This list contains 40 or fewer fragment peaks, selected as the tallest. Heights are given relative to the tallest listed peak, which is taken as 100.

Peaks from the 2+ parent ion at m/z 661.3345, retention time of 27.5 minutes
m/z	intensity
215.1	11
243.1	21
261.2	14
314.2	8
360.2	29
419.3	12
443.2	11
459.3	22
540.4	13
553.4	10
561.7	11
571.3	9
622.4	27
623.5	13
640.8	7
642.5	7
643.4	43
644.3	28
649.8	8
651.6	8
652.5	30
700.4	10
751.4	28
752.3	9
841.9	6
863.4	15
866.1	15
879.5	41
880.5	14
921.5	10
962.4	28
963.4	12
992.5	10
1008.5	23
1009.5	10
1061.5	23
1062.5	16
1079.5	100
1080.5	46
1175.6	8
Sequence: LEAEQEYVVNK (very strong)
PTMs: none
Elemental formula: C58H92N14O21
Calculated mass: 1320.6561 Da
Precursor error: -1.3 ppm
Matched intensity: 75%
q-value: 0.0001
Organism: Chlamydomonas reinhardtii
Order taken from the database: L1-E2
Marked peaks: 215.1 = a2, 243.1 = b2, 261.2 = y2, 314.2 = b3, 360.2 = y3, 443.2 = b4, 459.3 = y4, 540.4 = y9(2+), 571.3 = b5, 622.4 = y5, 623.5 = y5+i, 652.5 = parent-H2O(2+), 700.4 = b6, 751.4 = y6, 752.3 = y6+i, 863.4 = b7, 879.5 = y7, 880.5 = y7+i, 962.4 = b8, 963.4 = b8+i, 1008.5 = y8, 1009.5 = y8+i, 1061.5 = b9, 1079.5 = y9, 1080.5 = y9+i, 1175.6 = b10

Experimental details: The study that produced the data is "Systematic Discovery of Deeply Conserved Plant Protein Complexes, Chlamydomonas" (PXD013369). The biological material was derived from Chlamydomonas reinhardtii. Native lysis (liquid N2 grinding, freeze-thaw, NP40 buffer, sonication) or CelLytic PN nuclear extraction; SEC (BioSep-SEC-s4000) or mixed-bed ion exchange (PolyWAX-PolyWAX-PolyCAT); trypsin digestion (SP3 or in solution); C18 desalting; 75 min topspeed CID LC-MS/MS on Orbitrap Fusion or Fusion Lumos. Experimental condition: run type: fraction series; material: whole cells; fraction: 50. The protein sample was treated with trypsin for digestion. Fragmented using CID. Expect fragment mass errors of up to 0.5 m/z.